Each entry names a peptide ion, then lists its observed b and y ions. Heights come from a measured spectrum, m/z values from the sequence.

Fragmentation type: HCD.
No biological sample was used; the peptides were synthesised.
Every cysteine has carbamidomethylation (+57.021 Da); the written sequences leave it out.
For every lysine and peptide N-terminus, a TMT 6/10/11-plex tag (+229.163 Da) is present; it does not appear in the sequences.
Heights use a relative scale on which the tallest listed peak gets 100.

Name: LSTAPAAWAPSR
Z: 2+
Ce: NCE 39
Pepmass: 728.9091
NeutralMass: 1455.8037
peak_list:
  - [175.119, 58, "y1+"]
  - [262.151, 4, "y2+"]
  - [343.254, 59, "b1+"]
  - [359.204, 41, "y3+"]
  - [430.241, 16, "y4+"]
  - [430.286, 41, "b2+"]
  - [531.334, 61, "b3+"]
  - [602.371, 100, "b4+"]
  - [616.320, 13, "y5+"]
  - [687.357, 11, "y6+"]
  - [699.424, 8, "b5+"]
  - [758.394, 5, "y7+"]
  - [770.461, 58, "b6+"]
  - [841.498, 50, "b7+"]
  - [855.447, 39, "y8+"]
  - [926.484, 18, "y9+"]
  - [1027.532, 14, "y10+"]
  - [1098.615, 3, "b9+"]
  - [1114.564, 31, "y11+"]

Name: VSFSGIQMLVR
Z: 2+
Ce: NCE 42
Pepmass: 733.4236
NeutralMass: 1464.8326
peak_list:
  - [175.119, 100, "y1+"]
  - [274.187, 7, "y2+"]
  - [329.239, 46, "b1+"]
  - [387.271, 9, "y3+"]
  - [416.271, 25, "b2+"]
  - [518.312, 6, "y4+"]
  - [563.339, 12, "b3+"]
  - [646.370, 5, "y5+"]
  - [650.371, 20, "b4+"]
  - [707.393, 88, "b5+"]
  - [816.476, 11, "y7+"]
  - [820.477, 48, "b6+"]
  - [903.508, 12, "y8+"]
  - [948.535, 47, "b7+"]
  - [1050.576, 12, "y9+"]
  - [1079.576, 19, "b8+"]
  - [1137.609, 37, "y10+"]
  - [1192.660, 4, "b9+"]

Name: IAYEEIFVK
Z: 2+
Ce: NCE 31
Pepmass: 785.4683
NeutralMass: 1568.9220
peak_list:
  - [343.254, 100, "b1+"]
  - [376.276, 94, "y1+"]
  - [414.291, 67, "b2+"]
  - [475.344, 43, "y2+"]
  - [577.355, 34, "b3+"]
  - [622.413, 64, "y3+"]
  - [706.397, 46, "b4+"]
  - [735.497, 42, "y4+"]
  - [835.440, 66, "b5+"]
  - [864.539, 35, "y5+"]
  - [948.524, 56, "b6+"]
  - [993.582, 32, "y6+"]
  - [1095.592, 40, "b7+"]
  - [1156.645, 42, "y7+"]
  - [1194.661, 39, "b8+"]
  - [1227.682, 81, "y8+"]

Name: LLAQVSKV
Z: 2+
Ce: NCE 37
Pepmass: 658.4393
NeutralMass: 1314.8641
peak_list:
  - [343.254, 100, "b1+"]
  - [456.338, 65, "b2+"]
  - [475.344, 20, "y2+"]
  - [527.375, 43, "b3+"]
  - [562.376, 58, "y3+"]
  - [599.900, 29, "b7++"]
  - [655.434, 52, "b4+"]
  - [661.445, 36, "y4+"]
  - [754.502, 28, "b5+"]
  - [789.503, 25, "y5+"]
  - [841.534, 8, "b6+"]
  - [860.540, 43, "y6+"]
  - [973.624, 41, "y7+"]

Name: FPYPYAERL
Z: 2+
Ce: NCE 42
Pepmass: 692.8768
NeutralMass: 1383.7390
peak_list:
  - [132.102, 2, "y1+"]
  - [288.203, 31, "y2+"]
  - [374.703, 3, "y6++"]
  - [377.239, 100, "b1+"]
  - [417.246, 4, "y3+"]
  - [474.291, 14, "b2+"]
  - [488.283, 7, "y4+"]
  - [627.329, 1, "b8++"]
  - [637.355, 56, "b3+"]
  - [651.346, 4, "y5+"]
  - [734.407, 1, "b4+"]
  - [748.399, 19, "y6+"]
  - [897.471, 6, "b5+"]
  - [911.462, 5, "y7+"]
  - [968.508, 3, "b6+"]
  - [1008.515, 33, "y8+"]

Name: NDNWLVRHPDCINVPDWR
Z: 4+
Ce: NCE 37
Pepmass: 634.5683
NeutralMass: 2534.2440
peak_list:
  - [175.119, 8, "y1+"]
  - [287.143, 10, "y4++"]
  - [344.213, 2, "b1+"]
  - [361.198, 100, "y2+"]
  - [459.240, 13, "b2+"]
  - [476.225, 5, "y3+"]
  - [492.923, 17, "b10+++"]
  - [546.267, 13, "b11+++"]
  - [564.312, 20, "b7++"]
  - [573.278, 54, "y4+"]
  - [583.961, 1, "b12+++"]
  - [621.976, 6, "b13+++"]
  - [632.841, 30, "b8++"]
  - [672.346, 6, "y5+"]
  - [681.367, 2, "b9++"]
  - [731.353, 3, "y17+++"]
  - [738.881, 27, "b10++"]
  - [759.362, 9, "b4+"]
  - [786.389, 14, "y6+"]
  - [818.896, 11, "b11++"]
  - [832.410, 3, "y13++"]
  - [872.446, 3, "b5+"]
  - [875.438, 3, "b12++"]
  - [899.473, 3, "y7+"]
  - [932.460, 13, "b13++"]
  - [971.515, 2, "b6+"]
  - [1059.504, 2, "y8+"]

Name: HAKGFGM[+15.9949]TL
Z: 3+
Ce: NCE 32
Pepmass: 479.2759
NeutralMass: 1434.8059
peak_list:
  - [132.102, 13, "y1+"]
  - [233.150, 24, "y2+"]
  - [367.229, 9, "b1+"]
  - [398.266, 14, "b3++"]
  - [426.776, 14, "b4++"]
  - [438.266, 3, "b2+"]
  - [500.311, 31, "b5++"]
  - [528.821, 100, "b6++"]
  - [602.339, 62, "b7++"]
  - [652.863, 15, "b8++"]